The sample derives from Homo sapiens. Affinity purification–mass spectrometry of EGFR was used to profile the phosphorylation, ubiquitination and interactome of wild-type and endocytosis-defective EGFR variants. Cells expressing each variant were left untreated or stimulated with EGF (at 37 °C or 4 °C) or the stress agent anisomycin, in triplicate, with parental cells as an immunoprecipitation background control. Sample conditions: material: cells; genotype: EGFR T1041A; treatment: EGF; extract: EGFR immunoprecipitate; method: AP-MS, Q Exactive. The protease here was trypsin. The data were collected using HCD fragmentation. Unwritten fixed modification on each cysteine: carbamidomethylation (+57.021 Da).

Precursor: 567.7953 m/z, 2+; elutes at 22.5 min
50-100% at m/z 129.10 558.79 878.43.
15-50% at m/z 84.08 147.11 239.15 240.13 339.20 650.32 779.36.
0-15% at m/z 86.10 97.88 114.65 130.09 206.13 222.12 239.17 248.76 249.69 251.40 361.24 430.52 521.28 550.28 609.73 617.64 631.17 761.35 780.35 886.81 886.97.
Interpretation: QKVEECTLK
Assignment confidence: very high, 99%
PTMs: only the fixed ones
Theoretical neutral mass: 1133.5751 Da
From protein: Guanine nucleotide exchange factor VAV2 (VAV2, P52735)
Location: 309-317
Neutral mass: 1133.576 Da
Residues the ladder does not order: Q1-K2, T7-L8
Ion assignments:
y1 +K	147.11
y3 +TL	361.24
y4 +C	521.28
y5 +E	650.32
y6 +E	779.36
y7 +V	878.43
y1-H2O	129.10
y1-NH3	130.09
y6-H2O	761.35
b2-H2O	239.15
b2-NH3	240.13
b3-NH3	339.20
precursor-H2O++	558.79
imm K-NH3	84.08
imm L/I	86.10